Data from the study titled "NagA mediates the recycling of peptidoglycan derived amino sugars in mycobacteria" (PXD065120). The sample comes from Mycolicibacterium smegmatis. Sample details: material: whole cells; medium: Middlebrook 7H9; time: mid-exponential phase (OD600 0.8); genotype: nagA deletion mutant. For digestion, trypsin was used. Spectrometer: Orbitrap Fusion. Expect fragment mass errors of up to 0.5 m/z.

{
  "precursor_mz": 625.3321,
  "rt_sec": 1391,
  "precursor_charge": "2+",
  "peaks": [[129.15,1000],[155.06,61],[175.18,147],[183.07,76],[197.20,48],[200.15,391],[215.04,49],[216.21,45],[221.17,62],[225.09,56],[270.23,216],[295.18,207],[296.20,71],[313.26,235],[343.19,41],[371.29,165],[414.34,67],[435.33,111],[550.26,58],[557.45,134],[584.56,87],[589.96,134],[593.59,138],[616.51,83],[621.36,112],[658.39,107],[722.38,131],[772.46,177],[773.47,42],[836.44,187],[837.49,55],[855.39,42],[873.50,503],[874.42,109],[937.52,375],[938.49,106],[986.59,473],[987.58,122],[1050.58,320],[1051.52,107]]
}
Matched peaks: y1 = 175.18 | b2-NH3 = 183.07 | b2 = 200.15 | y2-H2O = 270.23 | b3-H2O = 295.18 | b3 = 313.26 | b4 = 414.34 | y3 = 435.33 | y4 = 550.26 | y10^2+ = 589.96 | precursor-H2O^2+ = 616.51 | y5 = 621.36 | y6 = 722.38 | y7 = 836.44 | y7 M+1 = 837.49 | y8 = 937.52 | y8 M+1 = 938.49 | y9 = 1050.58 | y9 M+1 = 1051.52
Peptide matches:
1. AKLTNTADM(ox)IR, 0.99
Mods: oxidation on M9
Mass error: +0.0 ppm
Share of listed intensity explained: 47%
Backbone bonds with an ion: 9 of 10
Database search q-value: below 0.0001
From protein: Ribonucleoside-diphosphate reductase subunit beta (nrdF2, I7FIW0)
Location: 181-191
Taxon: Mycolicibacterium smegmatis
Observed mass: 1248.650 Da